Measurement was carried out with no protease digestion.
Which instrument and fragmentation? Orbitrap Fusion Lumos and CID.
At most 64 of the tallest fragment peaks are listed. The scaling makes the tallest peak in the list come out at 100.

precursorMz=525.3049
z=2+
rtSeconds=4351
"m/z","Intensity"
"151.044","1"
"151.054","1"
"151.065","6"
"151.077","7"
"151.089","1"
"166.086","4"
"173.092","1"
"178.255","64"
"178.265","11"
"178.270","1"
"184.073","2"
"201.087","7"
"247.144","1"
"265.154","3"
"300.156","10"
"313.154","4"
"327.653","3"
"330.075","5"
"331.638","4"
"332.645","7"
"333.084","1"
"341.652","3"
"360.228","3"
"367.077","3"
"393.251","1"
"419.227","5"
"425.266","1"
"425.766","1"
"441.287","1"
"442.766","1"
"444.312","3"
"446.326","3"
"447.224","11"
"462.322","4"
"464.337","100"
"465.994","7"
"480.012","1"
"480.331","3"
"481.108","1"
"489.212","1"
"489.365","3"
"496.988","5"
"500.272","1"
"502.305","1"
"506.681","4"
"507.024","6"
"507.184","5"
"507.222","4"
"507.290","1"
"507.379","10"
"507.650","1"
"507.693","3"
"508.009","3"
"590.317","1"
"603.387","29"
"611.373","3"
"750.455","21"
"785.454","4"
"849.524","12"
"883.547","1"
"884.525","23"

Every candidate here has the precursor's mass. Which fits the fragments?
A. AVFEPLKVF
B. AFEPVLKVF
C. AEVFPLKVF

Candidate C. Matched b and y ion counts: 8 for A, 6 for B and 13 for C.

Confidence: 0.99
Interpreted peaks:
166.09  y1
173.09  a2
201.09  b2
247.14  y2-H2O
265.15  y2
300.16  b3
393.25  y3
419.23  a4
425.27  y7 2+
442.77  b8 2+
447.22  b4
603.39  y5
750.46  y6
785.45  b7
849.52  y7
884.53  b8